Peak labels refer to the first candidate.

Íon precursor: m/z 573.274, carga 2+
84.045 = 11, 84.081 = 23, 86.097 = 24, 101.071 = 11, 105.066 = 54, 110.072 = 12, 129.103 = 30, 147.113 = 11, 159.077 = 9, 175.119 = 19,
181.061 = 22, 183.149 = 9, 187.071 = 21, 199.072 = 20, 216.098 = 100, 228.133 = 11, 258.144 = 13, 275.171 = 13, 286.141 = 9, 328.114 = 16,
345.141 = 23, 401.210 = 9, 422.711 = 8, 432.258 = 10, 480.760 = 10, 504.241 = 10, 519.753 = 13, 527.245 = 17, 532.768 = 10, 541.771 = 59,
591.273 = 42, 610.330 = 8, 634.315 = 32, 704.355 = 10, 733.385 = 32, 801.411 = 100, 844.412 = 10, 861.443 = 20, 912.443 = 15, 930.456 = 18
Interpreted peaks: [(801.41, "y7+"), (216.10, "b2+"), (591.27, "y5+"), (129.10, "y1-H2O+"), (86.10, "Imm-L/I"), (84.08, "Imm-K-NH3"), (345.14, "b3+"), (199.07, "b2-NH3+"), (930.46, "y8+"), (527.25, "int(PISND)"), (328.11, "b3-NH3+"), (912.44, "y8-H2O+"), (275.17, "y2+"), (258.14, "y2-NH3+"), (147.11, "y1+"), (84.05, "Imm-E-H2O"), (101.07, "Imm-Q"), (704.36, "y6+"), (504.24, "y4+"), (401.21, "y7++")]
Candidate: SQEPISNDQK
Conf.: confident
Theoretical neutral mass: 1144.5360 Da | Cleavages seen: 7 of 9 | Protein's organism: Mus musculus | Precursor neutral mass: 1144.533 Da | Order not shown by the fragments: S1-Q2, N7-D8

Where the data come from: Taxonomy: Mus musculus. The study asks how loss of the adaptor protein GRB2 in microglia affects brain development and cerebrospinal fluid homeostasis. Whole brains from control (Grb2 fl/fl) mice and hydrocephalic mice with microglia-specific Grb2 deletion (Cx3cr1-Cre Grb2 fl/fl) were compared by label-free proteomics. Sample conditions: material: whole brain; genotype: wild type (Grb2 fl/fl control). Digested with trypsin. MS instrument: Q Exactive Plus | fragmentation: HCD.